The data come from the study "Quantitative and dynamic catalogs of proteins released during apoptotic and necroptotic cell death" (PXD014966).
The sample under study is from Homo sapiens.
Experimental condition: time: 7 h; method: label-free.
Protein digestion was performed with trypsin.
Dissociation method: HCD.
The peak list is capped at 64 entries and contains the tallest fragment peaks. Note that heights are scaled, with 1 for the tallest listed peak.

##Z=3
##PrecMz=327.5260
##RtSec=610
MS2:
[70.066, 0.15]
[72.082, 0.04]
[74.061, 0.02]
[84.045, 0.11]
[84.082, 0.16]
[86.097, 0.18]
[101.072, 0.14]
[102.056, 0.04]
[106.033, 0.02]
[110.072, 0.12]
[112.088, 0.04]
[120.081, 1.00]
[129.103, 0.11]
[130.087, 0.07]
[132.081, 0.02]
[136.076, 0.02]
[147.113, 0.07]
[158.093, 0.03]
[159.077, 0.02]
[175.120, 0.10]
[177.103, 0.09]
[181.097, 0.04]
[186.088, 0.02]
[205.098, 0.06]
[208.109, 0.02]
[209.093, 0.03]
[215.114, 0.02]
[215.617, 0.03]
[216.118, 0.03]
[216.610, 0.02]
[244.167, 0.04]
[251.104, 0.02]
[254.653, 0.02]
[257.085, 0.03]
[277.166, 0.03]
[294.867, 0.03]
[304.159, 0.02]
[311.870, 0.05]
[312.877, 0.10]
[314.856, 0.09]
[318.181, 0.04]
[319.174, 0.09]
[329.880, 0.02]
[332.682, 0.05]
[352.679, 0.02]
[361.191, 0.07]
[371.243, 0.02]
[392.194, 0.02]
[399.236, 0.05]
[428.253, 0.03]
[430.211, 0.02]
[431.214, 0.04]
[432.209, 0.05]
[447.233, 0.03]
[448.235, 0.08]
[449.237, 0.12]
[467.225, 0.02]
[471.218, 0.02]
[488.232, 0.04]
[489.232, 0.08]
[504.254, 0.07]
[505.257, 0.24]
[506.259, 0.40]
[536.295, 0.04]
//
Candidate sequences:
* RLEHQGIK | 0.98
Mods: none; Calculated mass: 979.5563 Da; Precursor mass error: -0.1 ppm; Explained intensity: 28%; Backbone bonds with an ion: 5 of 7; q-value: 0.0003; Source protein: Vacuolar protein sorting-associated protein 26B (VPS26B, Q4G0F5); Location: 60-67; Order not fixed by the main ion series: R1-E3
Labelled peaks: y1^2 = 74.061; imm. E-H2O = 84.045; imm. K-NH3 = 84.082; imm. L/I = 86.097; imm. Q = 101.072; imm. E = 102.056; imm. H = 110.072; imm. R-NH3 = 112.088; y1-H2O = 129.103; y1-NH3 = 130.087; y1 = 147.113; b5^2 = 332.682; b6-NH3^2 = 352.679; b6^2 = 361.191; a3 = 371.243; b3 = 399.236; y4-NH3 = 428.253; b4 = 536.295